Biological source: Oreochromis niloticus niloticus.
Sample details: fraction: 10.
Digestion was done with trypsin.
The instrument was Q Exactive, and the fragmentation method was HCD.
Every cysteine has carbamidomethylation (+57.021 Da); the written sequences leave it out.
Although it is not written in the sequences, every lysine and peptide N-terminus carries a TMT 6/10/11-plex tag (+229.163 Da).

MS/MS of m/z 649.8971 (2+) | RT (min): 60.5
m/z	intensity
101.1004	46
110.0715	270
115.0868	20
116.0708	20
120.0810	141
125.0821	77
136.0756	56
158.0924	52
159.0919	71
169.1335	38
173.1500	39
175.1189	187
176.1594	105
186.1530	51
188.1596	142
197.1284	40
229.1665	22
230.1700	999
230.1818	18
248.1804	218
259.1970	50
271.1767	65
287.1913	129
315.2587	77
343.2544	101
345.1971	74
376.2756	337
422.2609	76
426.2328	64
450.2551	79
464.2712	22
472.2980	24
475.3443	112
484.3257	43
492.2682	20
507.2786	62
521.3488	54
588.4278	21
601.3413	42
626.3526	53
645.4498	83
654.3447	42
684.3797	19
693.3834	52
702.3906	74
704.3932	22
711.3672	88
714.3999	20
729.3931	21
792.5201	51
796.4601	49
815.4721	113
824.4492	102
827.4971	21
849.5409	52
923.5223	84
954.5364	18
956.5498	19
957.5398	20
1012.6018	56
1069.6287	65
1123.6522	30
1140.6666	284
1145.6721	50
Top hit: GYGFGLVK
Conf.: 99%
Mods: only the fixed ones
Formula: C57[13C]8H101N11[15N]2O14
Calculated monoisotopic mass: 1297.7800 Da
Share of listed intensity explained: 49%
Cleavages seen: 7 of 7
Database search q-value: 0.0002
Protein's organism: Oreochromis niloticus
Residues the ladder does not order: none
Fragment annotation: imm F (120.0810), imm Y (136.0756), whole tag (230.1700), a_1 (259.1970), b_1 (287.1913), y_1 (376.2756), a_2 (422.2609), b_2 (450.2551), y_2 (475.3443), b_3 (507.2786), y_3 (588.4278), a_4 (626.3526), y_4 (645.4498), b_4 (654.3447), b_5 (711.3672), y_5 (792.5201), a_6 (796.4601), b_6 (824.4492), y_6 (849.5409), b_7 (923.5223), y_7 (1012.6018)